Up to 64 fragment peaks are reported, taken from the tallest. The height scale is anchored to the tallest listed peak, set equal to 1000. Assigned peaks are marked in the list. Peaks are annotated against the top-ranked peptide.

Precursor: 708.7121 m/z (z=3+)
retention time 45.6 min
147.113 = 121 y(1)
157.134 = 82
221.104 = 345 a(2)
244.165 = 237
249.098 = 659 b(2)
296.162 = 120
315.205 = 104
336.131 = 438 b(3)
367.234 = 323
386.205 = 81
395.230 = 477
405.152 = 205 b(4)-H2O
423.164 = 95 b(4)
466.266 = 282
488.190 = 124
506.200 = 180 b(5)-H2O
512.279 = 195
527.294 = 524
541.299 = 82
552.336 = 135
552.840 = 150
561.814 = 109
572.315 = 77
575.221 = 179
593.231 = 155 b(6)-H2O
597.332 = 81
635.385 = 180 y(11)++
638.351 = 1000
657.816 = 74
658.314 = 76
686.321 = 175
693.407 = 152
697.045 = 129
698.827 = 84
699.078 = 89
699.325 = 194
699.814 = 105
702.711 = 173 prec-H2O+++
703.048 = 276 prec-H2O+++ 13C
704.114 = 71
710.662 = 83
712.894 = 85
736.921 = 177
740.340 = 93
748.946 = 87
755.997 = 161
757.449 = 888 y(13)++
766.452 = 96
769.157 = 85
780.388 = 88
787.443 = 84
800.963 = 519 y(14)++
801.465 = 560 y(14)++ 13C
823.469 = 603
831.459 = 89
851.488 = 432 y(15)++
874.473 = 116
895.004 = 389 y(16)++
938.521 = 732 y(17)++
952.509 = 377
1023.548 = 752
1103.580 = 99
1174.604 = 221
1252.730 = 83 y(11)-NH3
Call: (pyro)-QHSSTSPFPTSTPLRRITK - fairly high
Molecular formula: C93H150N28O29
Monoisotopic mass: 2123.1124 Da
Intensity explained: 42%
Species: Homo sapiens
Observed mass: 2123.114 Da
Order taken from the database: Q1-H2, P7-F8, P9-T18

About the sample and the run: The specimen is from Homo sapiens. Sample conditions: strain: U2OS; treatment: untreated; time: 0 h; extract: His10-SUMO-2 conjugate purification (denaturing). The sample was digested using trypsin. MS2 fragmentation method: HCD.